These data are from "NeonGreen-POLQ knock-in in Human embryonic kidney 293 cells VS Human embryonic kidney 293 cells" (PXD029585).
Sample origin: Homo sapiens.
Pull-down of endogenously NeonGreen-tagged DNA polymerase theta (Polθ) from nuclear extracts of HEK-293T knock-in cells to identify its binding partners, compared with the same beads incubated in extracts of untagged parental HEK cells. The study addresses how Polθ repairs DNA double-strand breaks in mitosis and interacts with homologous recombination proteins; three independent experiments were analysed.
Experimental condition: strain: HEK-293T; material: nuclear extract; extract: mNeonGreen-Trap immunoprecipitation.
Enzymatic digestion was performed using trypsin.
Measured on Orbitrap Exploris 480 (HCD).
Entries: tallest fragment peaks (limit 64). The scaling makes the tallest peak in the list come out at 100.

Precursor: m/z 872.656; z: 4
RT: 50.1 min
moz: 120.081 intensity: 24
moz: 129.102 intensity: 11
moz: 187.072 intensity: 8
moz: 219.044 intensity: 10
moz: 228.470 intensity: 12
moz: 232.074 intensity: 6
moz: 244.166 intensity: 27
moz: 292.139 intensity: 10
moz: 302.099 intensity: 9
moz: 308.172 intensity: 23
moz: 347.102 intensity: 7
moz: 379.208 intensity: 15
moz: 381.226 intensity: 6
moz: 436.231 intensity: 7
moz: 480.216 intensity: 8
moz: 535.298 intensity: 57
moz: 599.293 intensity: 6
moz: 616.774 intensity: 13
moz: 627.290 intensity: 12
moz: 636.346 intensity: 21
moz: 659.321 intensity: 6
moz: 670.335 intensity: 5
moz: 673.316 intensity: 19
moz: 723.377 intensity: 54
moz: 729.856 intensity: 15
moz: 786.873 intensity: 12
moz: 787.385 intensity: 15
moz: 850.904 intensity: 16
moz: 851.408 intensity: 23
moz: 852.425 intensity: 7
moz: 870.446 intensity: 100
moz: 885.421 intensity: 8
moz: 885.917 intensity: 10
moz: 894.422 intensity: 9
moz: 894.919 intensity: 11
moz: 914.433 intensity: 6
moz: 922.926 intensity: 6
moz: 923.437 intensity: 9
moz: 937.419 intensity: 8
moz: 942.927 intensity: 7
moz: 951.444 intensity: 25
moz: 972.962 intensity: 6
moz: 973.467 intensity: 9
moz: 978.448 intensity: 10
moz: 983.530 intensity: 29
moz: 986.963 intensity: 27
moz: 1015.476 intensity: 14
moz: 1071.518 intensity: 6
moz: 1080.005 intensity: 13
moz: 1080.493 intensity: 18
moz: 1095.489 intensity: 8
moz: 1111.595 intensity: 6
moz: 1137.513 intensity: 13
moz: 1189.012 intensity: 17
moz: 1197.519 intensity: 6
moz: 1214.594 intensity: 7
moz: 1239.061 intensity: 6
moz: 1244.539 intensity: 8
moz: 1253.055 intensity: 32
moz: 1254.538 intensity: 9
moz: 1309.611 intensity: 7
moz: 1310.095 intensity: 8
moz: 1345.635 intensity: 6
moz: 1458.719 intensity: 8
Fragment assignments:
244.166 y_2 +PK
381.226 y_3 +H
535.298 y_5 +PG
636.346 y_6 +T
723.377 y_7 +S
870.446 y_8 +F
983.530 y_9 +I
1111.595 y_10 +Q
1214.594 y_11 +C
308.172 b_3 +LGH
379.208 b_4 +A
436.231 b_5 +G
937.419 b_10
1095.489 b_12 +AS
616.774 b_13^2 +H
1345.635 b_14 +L
673.316 b_14^2
1458.719 b_15 +L
729.856 b_15^2
786.873 b_16^2 +N
850.904 b_17^2 +Q
894.422 b_18^2 +S
922.926 b_19^2 +G
951.444 b_20^2 +G
986.963 b_21^2 +A
1015.476 b_22^2 +G
1080.005 b_23^2 +E
1137.513 b_24^2 +D
1189.012 b_25^2 +C
1253.055 b_26^2 +Q
129.102 y_1-H2O
852.425 y_8-H2O
599.293 y_11-NH3^2
885.421 b_18-H2O^2
885.917 b_18-NH3^2
914.433 b_19-NH3^2
942.927 b_20-NH3^2
978.448 b_21-NH3^2
1244.539 b_26-NH3^2
187.072 DA internal
219.044 DC internal
232.074 CQ internal
292.139 PGH internal
302.099 GED internal
347.102 DCQ internal
120.081 imm(F)
851.408 b_17^2 M+1
894.919 b_18^2 M+1
Suggested sequence: LGHAGGNQSDASHLLNQSGGAGEDCQIFSTPGHPK 99%
PTMs: none
Calculated monoisotopic mass: 3486.5971 Da
Taxon: Homo sapiens
Precursor neutral mass: 3486.595 Da
Stretches of unproven order: L1-H3, G6-D10, A11-S12, P31-G32, P34-K35